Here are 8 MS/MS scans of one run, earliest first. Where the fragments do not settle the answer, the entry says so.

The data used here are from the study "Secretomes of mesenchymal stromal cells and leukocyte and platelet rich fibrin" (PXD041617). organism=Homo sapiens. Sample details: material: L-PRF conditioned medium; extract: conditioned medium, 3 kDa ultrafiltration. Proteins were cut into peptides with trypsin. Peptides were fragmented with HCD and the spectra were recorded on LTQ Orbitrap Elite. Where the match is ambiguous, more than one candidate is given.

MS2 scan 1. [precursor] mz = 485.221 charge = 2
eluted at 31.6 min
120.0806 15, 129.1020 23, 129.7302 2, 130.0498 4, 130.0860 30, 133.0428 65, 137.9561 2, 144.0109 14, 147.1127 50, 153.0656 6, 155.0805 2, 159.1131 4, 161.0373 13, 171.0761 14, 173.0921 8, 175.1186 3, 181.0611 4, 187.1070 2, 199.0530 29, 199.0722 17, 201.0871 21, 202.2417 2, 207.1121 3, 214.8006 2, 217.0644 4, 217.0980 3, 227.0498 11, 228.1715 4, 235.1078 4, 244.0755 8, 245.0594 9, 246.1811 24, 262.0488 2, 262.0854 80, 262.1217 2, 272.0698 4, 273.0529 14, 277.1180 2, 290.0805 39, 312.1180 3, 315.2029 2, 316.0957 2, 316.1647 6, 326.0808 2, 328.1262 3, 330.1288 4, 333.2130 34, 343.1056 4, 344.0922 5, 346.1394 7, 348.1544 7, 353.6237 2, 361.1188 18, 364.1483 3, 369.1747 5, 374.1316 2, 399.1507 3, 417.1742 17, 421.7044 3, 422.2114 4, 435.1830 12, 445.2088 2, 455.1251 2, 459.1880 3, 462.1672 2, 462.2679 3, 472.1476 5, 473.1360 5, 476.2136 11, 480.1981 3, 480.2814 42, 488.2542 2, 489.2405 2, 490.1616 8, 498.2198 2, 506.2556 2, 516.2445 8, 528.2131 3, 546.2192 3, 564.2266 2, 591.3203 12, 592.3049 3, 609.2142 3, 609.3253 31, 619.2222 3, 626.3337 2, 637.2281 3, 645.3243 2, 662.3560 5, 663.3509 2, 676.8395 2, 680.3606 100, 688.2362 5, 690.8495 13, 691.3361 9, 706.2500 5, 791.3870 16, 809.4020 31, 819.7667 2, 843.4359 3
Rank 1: C(cam)EAEFSVK
Estimated confidence: 99%
Other possibilities: n/a
Calculated monoisotopic mass: 968.4273 Da
What each peak is:
120.08	imm(F)
129.10	y1-18
130.09	y1-17
133.04	a1
147.11	y1
159.11	SV-28 internal
173.09	EA-28 internal
187.11	SV internal
201.09	EA internal
207.11	FS-28 internal
217.10	FS-18 internal
228.17	y2-18
235.11	FS internal
246.18	y2
262.09	a2
272.07	b2-18
277.12	EF internal
290.08	b2
312.12	EAE-18 internal
315.20	y3-18
330.13	EAE internal
333.21	y3
343.11	b3-18
346.14	EFS-18 internal
348.15	AEF internal
361.12	b3
364.15	EFS internal
462.17	a4
462.27	y4-18
472.15	b4-18
476.21	precursor-18^2+
480.28	y4
490.16	b4
609.33	y5
619.22	b5-18
637.23	b5
662.36	y6-18
680.36	y6
706.25	b6-18
791.39	y7-18
809.40	y7

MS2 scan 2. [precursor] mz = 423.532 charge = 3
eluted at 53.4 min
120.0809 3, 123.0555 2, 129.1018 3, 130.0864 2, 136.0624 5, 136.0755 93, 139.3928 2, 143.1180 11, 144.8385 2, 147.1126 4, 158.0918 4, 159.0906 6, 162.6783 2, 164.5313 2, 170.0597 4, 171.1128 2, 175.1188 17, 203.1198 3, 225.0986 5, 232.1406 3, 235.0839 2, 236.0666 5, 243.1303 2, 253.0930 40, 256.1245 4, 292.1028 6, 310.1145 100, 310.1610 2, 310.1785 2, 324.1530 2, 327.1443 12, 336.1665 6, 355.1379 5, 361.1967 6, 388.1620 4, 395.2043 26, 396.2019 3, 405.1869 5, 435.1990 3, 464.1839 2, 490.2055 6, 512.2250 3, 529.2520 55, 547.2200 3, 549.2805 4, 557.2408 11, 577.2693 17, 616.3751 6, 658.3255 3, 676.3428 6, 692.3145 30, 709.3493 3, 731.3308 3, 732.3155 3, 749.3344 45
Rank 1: DHGLPGYN(-nh3)AWR
Estimated confidence: 70%
Other possibilities: n/a
What each peak is:
136.08	imm(Y)
143.12	GL-28 internal
158.09	y1-17
159.09	imm(W)
171.11	GL internal
175.12	y1
225.10	a2
235.08	b2-18
253.09	b2
292.10	b3-18
310.11	b3
355.14	N(-nh3)AW internal
361.20	y2
405.19	b4-18
512.23	y4-17
529.25	y4
549.28	a6
577.27	b6
692.31	y5
732.32	y6-17
749.33	y6

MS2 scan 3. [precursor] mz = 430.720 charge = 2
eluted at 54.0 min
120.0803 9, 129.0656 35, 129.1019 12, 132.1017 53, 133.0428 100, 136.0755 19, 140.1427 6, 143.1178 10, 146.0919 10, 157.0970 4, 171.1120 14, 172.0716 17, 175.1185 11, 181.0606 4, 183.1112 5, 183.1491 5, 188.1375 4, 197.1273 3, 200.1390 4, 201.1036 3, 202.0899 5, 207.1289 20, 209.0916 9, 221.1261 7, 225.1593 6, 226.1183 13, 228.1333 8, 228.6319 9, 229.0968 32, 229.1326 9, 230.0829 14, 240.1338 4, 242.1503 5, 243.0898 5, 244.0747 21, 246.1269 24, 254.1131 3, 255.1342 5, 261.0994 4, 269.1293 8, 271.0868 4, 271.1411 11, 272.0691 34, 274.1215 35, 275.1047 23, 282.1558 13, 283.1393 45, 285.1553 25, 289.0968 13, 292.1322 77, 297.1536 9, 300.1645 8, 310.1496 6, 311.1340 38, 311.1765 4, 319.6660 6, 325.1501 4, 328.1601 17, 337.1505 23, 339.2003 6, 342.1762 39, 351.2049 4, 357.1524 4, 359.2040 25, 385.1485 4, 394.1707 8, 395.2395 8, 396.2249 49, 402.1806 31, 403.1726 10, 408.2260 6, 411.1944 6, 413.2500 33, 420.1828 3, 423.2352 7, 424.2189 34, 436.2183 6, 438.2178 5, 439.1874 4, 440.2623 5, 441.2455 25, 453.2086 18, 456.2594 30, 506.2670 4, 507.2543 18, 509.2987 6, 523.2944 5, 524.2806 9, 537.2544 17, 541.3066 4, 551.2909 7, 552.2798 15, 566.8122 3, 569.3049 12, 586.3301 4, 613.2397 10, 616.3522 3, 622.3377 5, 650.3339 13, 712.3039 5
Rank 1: LGNGVQC(cam)L
Estimated confidence: 99%
Other possibilities: n/a
Calculated monoisotopic mass: 859.4222 Da
What each peak is:
132.10	y1
133.04	imm(C(cam))
143.12	a2
171.11	b2
271.14	NGV internal
274.12	y2-18
285.16	b3
292.13	y2
325.15	b4-17
328.16	GNGV internal
342.18	b4
402.18	y3-18
413.25	a5
423.24	b5-18
424.22	b5-17
441.25	b5
541.31	a6
551.29	b6-18
552.28	b6-17
569.30	b6
712.30	b7-17

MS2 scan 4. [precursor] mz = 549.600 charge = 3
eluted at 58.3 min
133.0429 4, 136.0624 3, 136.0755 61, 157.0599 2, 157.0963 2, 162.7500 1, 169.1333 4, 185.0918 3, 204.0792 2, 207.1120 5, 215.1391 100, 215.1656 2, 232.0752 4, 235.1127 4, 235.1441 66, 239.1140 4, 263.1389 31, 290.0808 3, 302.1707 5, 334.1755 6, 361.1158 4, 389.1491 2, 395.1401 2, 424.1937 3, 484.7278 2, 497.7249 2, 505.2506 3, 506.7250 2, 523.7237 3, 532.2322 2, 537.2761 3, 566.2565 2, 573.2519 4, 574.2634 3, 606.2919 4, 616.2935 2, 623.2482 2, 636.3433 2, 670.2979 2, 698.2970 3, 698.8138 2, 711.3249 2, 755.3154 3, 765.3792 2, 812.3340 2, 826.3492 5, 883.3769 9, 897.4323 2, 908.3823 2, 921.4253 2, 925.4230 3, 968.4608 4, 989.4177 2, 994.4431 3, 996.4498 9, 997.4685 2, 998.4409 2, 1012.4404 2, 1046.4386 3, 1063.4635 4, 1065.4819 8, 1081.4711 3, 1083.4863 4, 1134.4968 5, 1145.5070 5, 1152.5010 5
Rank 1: VYAC(cam)EVTHQGLSSPV
Estimated confidence: 80%
Other possibilities: n/a
What each peak is:
133.04	imm(C(cam))
136.08	imm(Y)
157.10	SP-28 internal
185.09	SP internal
204.08	AC(cam)-28 internal
215.14	y2
232.08	AC(cam) internal
235.14	a2
239.11	TH internal
263.14	b2
290.08	C(cam)E internal
302.17	y3
334.18	b3
361.12	AC(cam)E internal
389.15	C(cam)EV internal
395.14	YAC(cam) internal
424.19	THQG internal
573.25	b10^2+
623.25	b5
1145.51	b10

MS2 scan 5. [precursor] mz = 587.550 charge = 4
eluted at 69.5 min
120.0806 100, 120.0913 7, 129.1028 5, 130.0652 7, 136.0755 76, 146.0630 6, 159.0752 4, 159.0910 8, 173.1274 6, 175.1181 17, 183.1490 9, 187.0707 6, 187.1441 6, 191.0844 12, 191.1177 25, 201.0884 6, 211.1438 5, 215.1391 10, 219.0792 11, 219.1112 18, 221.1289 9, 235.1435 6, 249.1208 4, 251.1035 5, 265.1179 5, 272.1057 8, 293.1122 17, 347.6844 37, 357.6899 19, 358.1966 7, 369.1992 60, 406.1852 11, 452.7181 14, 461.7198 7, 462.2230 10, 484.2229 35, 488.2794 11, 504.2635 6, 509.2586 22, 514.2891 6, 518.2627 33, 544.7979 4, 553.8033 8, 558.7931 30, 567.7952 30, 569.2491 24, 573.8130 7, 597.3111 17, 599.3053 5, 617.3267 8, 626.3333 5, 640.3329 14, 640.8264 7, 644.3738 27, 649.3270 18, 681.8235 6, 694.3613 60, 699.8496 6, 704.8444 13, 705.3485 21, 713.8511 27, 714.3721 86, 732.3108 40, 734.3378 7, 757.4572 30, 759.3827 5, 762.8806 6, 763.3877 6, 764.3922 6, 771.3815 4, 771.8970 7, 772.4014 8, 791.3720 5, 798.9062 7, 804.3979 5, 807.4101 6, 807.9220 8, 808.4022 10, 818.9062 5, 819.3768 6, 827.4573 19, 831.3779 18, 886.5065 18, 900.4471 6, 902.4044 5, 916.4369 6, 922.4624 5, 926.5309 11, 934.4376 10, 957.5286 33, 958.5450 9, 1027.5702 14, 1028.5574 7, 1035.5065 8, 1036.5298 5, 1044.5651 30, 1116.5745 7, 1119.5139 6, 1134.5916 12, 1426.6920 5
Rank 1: EGAIHREELVYELNPLDH(cam)R
Estimated confidence: 75%
Other possibilities: n/a
What each peak is:
136.08	imm(Y)
159.08	a2
175.12	y1
183.15	PL-28 internal
187.07	b2
211.14	PL internal
265.12	YE-28 internal
293.11	YE internal
347.68	y5^2+
369.20	y2
452.72	b8-18^2+
461.72	b8^2+
484.22	y3
509.26	b9-18^2+
518.26	b9^2+
558.79	b10-18^2+
567.80	b10^2+
597.31	y4
649.33	b11^2+
694.36	y5
704.84	b12-18^2+
705.35	b12-18^2+ 13C
713.85	b12^2+
791.37	y6-17
808.40	y6
818.91	b14-17^2+
1035.51	b9
1036.53	y16-18^2+
1116.57	b10-18
1134.59	b10
1426.69	b12

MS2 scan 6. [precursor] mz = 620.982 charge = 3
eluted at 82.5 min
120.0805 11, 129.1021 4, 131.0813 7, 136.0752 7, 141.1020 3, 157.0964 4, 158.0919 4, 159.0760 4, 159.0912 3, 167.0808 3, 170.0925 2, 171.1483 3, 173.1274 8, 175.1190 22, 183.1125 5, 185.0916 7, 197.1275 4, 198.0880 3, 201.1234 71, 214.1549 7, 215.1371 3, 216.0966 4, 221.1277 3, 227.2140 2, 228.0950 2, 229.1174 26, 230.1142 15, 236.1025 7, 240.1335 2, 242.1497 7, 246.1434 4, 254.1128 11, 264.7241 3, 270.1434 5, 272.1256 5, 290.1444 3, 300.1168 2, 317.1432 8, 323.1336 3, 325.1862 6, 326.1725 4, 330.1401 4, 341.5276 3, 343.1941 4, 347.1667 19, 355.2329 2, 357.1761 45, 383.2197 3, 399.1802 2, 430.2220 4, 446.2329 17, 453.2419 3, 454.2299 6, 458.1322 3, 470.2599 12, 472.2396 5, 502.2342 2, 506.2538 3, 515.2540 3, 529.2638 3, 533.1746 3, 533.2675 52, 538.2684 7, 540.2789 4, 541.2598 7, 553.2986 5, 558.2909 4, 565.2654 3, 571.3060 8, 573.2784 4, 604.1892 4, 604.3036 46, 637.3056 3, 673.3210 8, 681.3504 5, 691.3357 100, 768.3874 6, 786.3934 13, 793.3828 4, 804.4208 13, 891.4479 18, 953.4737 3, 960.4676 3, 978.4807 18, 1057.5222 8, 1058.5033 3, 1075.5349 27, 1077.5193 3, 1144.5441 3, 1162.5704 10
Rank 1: DIQLTQSPSSLSASVGDR
Estimated confidence: 99%
Other possibilities: n/a
Calculated monoisotopic mass: 1859.9225 Da
What each peak is:
129.10	VG-28 internal
131.08	SA-28 internal
157.10	VG internal
158.09	y1-17
159.08	SA internal
167.08	SP-18 internal
175.12	y1
185.09	SP internal
197.13	LT-18 internal
198.09	QS-18 internal
201.12	a2
214.15	IQ-28 internal
215.14	LT internal
216.10	QS internal
229.12	b2
230.11	TQ internal
242.15	IQ internal
254.11	SPS-18 internal
272.13	SPS internal
290.14	y2
317.14	TQS internal
325.19	QLT-18 internal
330.14	y3-17
343.19	QLT internal
347.17	y3
355.23	IQL internal
357.18	b3
446.23	y4
470.26	b4
472.24	PSSLS internal
515.25	y5-18
529.26	y11-18^2+
533.27	y5
538.27	y11^2+
553.30	b5-18
571.31	b5
573.28	y12-17^2+
604.30	y6
637.31	y13-17^2+
673.32	y7-18
681.35	b6-18
691.34	y7
768.39	b7-18
786.39	b7
804.42	y8
891.45	y9
960.47	y10-18
978.48	y10
1057.52	b10
1058.50	y11-17
1075.53	y11
1144.54	y12-18
1162.57	y12

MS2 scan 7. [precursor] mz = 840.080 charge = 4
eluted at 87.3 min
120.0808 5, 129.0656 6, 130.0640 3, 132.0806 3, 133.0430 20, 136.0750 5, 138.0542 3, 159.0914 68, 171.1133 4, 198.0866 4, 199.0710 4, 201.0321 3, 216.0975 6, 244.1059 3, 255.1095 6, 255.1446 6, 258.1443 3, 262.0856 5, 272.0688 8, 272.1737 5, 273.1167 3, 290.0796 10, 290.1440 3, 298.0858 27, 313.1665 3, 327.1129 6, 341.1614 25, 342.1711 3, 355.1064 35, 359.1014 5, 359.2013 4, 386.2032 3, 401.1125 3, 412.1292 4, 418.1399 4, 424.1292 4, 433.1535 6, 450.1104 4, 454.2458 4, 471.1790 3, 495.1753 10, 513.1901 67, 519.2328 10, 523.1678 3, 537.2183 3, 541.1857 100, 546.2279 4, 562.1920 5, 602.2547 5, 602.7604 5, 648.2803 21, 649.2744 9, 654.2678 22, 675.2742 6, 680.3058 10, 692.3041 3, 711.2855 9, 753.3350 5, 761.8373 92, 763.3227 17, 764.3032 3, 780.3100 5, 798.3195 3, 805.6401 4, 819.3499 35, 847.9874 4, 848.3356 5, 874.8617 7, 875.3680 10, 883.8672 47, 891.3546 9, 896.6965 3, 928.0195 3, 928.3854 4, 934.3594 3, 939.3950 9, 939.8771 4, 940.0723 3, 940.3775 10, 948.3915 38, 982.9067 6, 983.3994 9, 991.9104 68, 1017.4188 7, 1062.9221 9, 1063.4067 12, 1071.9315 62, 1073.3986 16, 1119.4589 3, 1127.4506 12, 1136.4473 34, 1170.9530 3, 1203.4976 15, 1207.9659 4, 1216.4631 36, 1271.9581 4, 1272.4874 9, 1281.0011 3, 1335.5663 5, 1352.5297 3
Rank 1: C(pyrocam)GPGWLGSQC(cam)EC(cam)SEEDYRPSQQDEC(cam)SPR
Estimated confidence: 75%
Other possibilities: n/a
What each peak is:
133.04	imm(C(cam))
136.08	imm(Y)
159.09	imm(W)
171.11	LG internal
198.09	SQ-18 internal
201.03	b2
216.10	SQ internal
244.11	GW internal
255.11	GSQ-18 internal
255.14	y2-17
258.14	LGS internal
262.09	C(cam)E-28 internal
272.07	C(cam)E-18 internal
272.17	y2
273.12	GSQ internal
290.08	C(cam)E internal
298.09	b3
327.11	a4
341.16	PGW internal
342.17	y3-17
355.11	b4
359.20	y3
386.20	LGSQ internal
418.14	QC(cam)E internal
450.11	C(cam)EC(cam) internal
454.25	PGWL internal
513.19	a5
519.23	y4
523.17	b5-18
541.19	b5
602.25	y10^2+
602.76	y10^2+ 13C
648.28	y5
654.27	b6
680.31	y11^2+
711.29	b7
753.34	y12-17^2+
761.84	y12^2+
780.31	b8-18
798.32	b8
819.35	y13^2+
874.86	y14-18^2+
875.37	y14-17^2+
883.87	y14^2+
891.35	y7
939.40	y15-18^2+
939.88	y15-17^2+
940.38	y15-17^2+ 13C
948.39	y15^2+
982.91	y16-18^2+
983.40	y16-17^2+
991.91	y16^2+
1062.92	y17-18^2+
1063.41	y17-17^2+
1071.93	y17^2+
1127.45	y18-18^2+
1136.45	y18^2+
1203.50	y10
1216.46	y19^2+
1271.96	y20-17^2+
1352.53	y22^2+

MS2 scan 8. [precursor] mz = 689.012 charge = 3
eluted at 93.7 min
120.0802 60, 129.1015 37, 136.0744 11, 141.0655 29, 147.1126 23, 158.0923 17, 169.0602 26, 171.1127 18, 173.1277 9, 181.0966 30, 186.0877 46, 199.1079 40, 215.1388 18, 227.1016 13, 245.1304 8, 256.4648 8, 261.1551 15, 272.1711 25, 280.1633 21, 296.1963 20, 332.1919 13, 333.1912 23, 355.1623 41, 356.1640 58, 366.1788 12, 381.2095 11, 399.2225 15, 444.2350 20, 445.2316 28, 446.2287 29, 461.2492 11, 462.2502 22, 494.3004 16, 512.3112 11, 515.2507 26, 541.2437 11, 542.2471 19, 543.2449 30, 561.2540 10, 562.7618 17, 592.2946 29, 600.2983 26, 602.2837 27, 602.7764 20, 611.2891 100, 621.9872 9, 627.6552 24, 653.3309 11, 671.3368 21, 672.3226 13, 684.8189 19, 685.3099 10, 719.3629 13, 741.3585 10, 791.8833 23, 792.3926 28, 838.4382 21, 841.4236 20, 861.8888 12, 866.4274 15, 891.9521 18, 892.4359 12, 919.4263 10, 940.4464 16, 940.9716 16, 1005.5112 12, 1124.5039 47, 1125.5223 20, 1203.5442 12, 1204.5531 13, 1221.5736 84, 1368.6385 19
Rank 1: ANPTVTLFPPSSEELQANK with a sodium ion in place of a proton (+21.982 Da); the site is not settled
Estimated confidence: 90%
Other possibilities: n/a
What each peak is:
120.08	imm(F)
129.10	y1-18
147.11	y1
158.09	a2
169.06	b2-17
171.11	PT-28 internal
181.10	PT-18 internal
186.09	b2
199.11	PT internal
215.14	TL internal
245.13	FP internal
261.16	y2
332.19	y3
366.18	b4-18
399.22	PTVT internal
512.31	PTVTL internal
562.76	y10^2+
602.28	y11-18^2+
602.78	y11-17^2+
611.29	y11^2+
684.82	y12^2+
741.36	y13^2+
791.88	y14^2+
841.42	y15^2+
891.95	y16^2+
940.45	y8
1124.50	y10
1203.54	y11-18
1204.55	y11-17
1221.57	y11
1368.64	y12